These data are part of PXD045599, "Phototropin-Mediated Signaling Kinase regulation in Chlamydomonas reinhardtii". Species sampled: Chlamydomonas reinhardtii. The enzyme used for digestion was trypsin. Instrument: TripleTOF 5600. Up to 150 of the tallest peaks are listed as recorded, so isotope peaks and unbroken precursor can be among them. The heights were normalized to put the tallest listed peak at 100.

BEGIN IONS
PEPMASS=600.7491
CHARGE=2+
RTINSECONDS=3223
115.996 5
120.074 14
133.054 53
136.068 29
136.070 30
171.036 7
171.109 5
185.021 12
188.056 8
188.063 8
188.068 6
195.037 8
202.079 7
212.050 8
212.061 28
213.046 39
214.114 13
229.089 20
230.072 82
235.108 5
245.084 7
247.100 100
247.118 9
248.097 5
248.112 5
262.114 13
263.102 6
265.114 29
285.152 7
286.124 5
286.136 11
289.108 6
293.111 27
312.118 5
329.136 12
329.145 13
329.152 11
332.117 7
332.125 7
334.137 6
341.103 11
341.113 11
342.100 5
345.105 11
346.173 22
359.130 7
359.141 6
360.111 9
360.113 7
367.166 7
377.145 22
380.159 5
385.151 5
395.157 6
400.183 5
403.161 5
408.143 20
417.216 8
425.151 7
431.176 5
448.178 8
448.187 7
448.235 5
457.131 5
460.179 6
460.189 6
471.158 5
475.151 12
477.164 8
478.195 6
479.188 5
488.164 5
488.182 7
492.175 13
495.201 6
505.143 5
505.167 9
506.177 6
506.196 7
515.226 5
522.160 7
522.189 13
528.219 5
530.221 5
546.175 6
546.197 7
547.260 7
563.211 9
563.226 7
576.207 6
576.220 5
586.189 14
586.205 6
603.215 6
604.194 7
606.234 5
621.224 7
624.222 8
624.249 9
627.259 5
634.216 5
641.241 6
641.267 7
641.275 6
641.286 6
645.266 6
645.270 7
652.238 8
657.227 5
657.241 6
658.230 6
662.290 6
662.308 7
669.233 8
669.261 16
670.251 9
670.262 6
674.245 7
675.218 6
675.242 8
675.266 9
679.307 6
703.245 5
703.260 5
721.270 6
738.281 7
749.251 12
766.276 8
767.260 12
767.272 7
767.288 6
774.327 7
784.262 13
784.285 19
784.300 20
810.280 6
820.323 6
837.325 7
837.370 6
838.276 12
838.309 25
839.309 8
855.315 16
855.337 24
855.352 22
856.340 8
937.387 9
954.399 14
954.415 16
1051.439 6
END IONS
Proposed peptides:
#1 YEDNFDAVNN, almost certain, 99%
Modifications: none
Chemical formula: C51H69N13O21
Precursor error: +8.8 ppm
Bonds covered: 7 of 9
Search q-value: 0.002
Organism: Chlamydomonas reinhardtii
Neutral mass: 1199.484 Da
Fragment assignments: {"247.10": "y_2", "265.11": "a_2", "293.11": "b_2", "329.15": "y_3-NH3", "346.17": "y_3", "400.18": "y_4-NH3", "408.14": "b_3", "417.22": "y_4", "448.19": "int NFDA", "492.18": "int DNFD", "505.17": "b_4-NH3", "506.20": "int EDNF", "522.19": "b_4", "652.24": "b_5-NH3", "662.29": "y_6-NH3", "669.26": "b_5", "670.26": "b_5 M+1", "679.31": "y_6", "766.28": "b_6-H2O", "767.26": "b_6-NH3", "784.29": "b_6", "837.33": "b_7-H2O", "838.28": "b_7-NH3", "855.32": "b_7", "954.40": "b_8"}